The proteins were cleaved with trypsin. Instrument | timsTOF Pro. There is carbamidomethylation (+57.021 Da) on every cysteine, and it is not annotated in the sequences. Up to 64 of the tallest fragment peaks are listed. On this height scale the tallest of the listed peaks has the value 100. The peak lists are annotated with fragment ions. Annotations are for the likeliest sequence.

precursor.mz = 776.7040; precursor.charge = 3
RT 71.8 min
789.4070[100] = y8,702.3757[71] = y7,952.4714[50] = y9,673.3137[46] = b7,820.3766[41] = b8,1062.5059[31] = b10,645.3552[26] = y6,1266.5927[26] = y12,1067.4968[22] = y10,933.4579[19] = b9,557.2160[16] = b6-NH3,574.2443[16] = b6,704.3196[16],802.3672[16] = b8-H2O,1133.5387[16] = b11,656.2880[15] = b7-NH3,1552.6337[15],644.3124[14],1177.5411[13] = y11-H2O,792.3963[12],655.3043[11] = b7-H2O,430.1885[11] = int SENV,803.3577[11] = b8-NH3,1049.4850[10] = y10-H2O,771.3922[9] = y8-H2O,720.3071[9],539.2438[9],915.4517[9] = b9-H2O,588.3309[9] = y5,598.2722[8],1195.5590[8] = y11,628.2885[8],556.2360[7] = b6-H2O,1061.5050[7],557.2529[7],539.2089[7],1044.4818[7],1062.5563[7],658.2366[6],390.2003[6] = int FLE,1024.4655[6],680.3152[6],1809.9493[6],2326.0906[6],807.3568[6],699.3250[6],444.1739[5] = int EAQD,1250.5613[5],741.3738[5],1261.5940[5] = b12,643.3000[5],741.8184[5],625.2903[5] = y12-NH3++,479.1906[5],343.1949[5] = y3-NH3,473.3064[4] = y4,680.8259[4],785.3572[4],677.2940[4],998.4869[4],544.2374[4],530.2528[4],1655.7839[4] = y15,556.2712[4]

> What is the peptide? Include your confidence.
VGSSENVFLEAQDYSGGDLNVK (confidence 99%)

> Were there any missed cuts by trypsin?
Zero missed sites.

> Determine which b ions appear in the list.
b6, b7, b8, b9, b10, b11 and b12.